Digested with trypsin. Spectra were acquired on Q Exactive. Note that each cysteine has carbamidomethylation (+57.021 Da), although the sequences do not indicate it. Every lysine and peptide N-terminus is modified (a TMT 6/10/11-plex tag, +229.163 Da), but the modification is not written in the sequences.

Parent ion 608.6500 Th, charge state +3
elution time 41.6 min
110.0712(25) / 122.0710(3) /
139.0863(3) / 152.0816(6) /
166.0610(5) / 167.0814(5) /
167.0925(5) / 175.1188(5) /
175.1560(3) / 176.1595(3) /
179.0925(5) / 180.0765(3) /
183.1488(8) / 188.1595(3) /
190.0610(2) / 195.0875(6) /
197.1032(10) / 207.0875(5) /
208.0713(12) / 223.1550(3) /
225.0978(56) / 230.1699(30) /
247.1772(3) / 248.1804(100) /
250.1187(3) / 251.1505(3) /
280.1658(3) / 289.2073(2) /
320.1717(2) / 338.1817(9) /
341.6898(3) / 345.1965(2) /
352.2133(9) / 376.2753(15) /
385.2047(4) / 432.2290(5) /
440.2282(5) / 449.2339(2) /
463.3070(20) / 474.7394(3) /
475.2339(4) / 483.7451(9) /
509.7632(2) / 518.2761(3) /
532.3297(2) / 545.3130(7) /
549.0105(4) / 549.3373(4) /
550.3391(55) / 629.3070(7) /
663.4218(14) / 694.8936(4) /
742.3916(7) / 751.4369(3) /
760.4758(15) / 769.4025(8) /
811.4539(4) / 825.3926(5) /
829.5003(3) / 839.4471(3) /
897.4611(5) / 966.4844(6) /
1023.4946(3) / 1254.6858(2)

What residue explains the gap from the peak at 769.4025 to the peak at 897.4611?
A difference of 128.0586 is observed; it matches glutamine (Q), residue mass 128.0586.

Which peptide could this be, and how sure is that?
SHISDQS(+79.97)PLSSK 99%

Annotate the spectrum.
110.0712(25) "H immonium" / 122.0710(3) "unassigned" /
139.0863(3) "unassigned" / 152.0816(6) "unassigned" /
166.0610(5) "unassigned" / 167.0814(5) "unassigned" /
167.0925(5) "unassigned" / 175.1188(5) "unassigned" /
175.1560(3) "unassigned" / 176.1595(3) "unassigned" /
179.0925(5) "unassigned" / 180.0765(3) "unassigned" /
183.1488(8) "unassigned" / 188.1595(3) "unassigned" /
190.0610(2) "unassigned" / 195.0875(6) "unassigned" /
197.1032(10) "unassigned" / 207.0875(5) "unassigned" /
208.0713(12) "unassigned" / 223.1550(3) "y2-18^2+" /
225.0978(56) "unassigned" / 230.1699(30) "cleaved tag" /
247.1772(3) "unassigned" / 248.1804(100) "unassigned" /
250.1187(3) "unassigned" / 251.1505(3) "unassigned" /
280.1658(3) "unassigned" / 289.2073(2) "a1" /
320.1717(2) "int(HIS-18)" / 338.1817(9) "int(HIS)" /
341.6898(3) "unassigned" / 345.1965(2) "unassigned" /
352.2133(9) "unassigned" / 376.2753(15) "y1" /
385.2047(4) "b5^2+" / 432.2290(5) "unassigned" /
440.2282(5) "b6-18^2+" / 449.2339(2) "b6^2+" /
463.3070(20) "y2" / 474.7394(3) "unassigned" /
475.2339(4) "unassigned" / 483.7451(9) "b7-98^2+" /
509.7632(2) "unassigned" / 518.2761(3) "unassigned" /
532.3297(2) "y3-18" / 545.3130(7) "unassigned" /
549.0105(4) "unassigned" / 549.3373(4) "b3-18" /
550.3391(55) "y3" / 629.3070(7) "unassigned" /
663.4218(14) "y4" / 694.8936(4) "unassigned" /
742.3916(7) "unassigned" / 751.4369(3) "unassigned" /
760.4758(15) "y5" / 769.4025(8) "b5" /
811.4539(4) "unassigned" / 825.3926(5) "unassigned" /
829.5003(3) "y6-98" / 839.4471(3) "unassigned" /
897.4611(5) "b6" / 966.4844(6) "b7-98" /
1023.4946(3) "unassigned" / 1254.6858(2) "unassigned"

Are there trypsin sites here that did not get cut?
None present.

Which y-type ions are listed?
y1, y2, y3, y4 and y5.

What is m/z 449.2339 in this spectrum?
At m/z 449.2339: b6^2+, corresponding to the first 6 residues (SHISDQ), charge 2+.